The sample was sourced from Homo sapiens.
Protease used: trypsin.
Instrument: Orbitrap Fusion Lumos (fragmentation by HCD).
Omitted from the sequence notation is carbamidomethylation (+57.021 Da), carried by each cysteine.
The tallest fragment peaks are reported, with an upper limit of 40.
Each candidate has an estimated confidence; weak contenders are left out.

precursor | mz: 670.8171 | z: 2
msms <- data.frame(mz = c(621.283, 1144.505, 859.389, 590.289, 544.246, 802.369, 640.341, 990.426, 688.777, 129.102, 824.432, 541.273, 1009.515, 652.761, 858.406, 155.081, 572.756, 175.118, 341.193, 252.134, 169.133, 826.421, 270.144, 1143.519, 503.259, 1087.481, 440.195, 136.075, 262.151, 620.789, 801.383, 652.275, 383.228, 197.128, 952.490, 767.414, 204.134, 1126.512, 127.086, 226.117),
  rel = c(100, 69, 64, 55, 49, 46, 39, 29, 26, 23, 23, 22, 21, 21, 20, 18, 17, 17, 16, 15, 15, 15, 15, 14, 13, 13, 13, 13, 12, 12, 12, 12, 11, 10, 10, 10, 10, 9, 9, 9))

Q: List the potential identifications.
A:
#1 VPGPMGPN[+0.9840]SGPSSR	0.98

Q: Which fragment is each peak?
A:
y13(2+) 621.28
y12 1144.51
y9 859.39
y6 590.29
y11(2+) 544.25
y8 802.37
y10 990.43
internal-PG 155.08
y12(2+) 572.76
y1 175.12
internal-PGP 252.13
a2 169.13
y5 503.26
y11 1087.48
internal-PGPMG 440.20
y2 262.15
b2 197.13
internal-PG-28 127.09

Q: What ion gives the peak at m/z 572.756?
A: Identity of m/z 572.756: y12(2+) - the last 12 residues (GPMGPNSGPSSR), charge 2+.

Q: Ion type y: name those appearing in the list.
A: y1, y2, y5, y6, y8, y9, y10, y11, y12 and y13.